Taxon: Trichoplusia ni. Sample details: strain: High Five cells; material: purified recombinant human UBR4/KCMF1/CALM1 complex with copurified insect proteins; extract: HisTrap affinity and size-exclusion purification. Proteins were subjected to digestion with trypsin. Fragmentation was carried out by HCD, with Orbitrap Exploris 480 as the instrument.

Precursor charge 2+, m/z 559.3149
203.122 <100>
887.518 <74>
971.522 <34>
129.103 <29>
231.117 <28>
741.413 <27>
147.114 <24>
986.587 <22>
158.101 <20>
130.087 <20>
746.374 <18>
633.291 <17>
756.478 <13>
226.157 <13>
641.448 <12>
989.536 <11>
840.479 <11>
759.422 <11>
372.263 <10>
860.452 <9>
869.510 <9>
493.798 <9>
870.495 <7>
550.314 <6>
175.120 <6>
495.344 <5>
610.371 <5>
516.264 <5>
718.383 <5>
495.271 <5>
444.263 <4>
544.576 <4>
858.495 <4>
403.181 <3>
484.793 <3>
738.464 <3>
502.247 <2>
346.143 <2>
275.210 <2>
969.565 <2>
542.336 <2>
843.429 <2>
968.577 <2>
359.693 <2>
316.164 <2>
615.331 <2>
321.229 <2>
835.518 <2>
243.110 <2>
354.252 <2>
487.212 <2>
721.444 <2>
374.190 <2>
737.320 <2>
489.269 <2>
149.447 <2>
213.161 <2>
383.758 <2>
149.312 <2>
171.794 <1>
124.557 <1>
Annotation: 147.114: y1; 275.210: y2; 372.263: y3; 641.448: y5; 321.229: y5(2+); 756.478: y6; 887.518: y7; 444.263: y7(2+); 986.587: y8; 493.798: y8(2+); 231.117: b2; 633.291: b5; 746.374: b6; 843.429: b7; 971.522: b8; 129.103: y1-H2O; 130.087: y1-NH3; 354.252: y3-H2O; 738.464: y6-H2O; 869.510: y7-H2O; 870.495: y7-NH3; 968.577: y8-H2O; 969.565: y8-NH3; 484.793: y8-H2O(2+); 203.122: a2; 718.383: a6; 550.314: prec-H2O(2+); 226.157: internal PK; 346.143: internal VMD; 403.181: internal MDR; 495.344: internal RLPK; 502.247: internal VMDR; 516.264: internal MDRL
Match: MVMDRLPKK - very high
PTMs: none
Calculated monoisotopic mass: 1116.6148 Da
Backbone bonds with an ion: 8 of 8
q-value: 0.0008
Source protein: Cleavage and polyadenylation specificity factor subunit 6 (LOC113500207, A0A7E5W943)
Residues: 142-150
Protein's organism: Trichoplusia ni
Observed mass: 1116.615 Da
Stretches of unproven order: none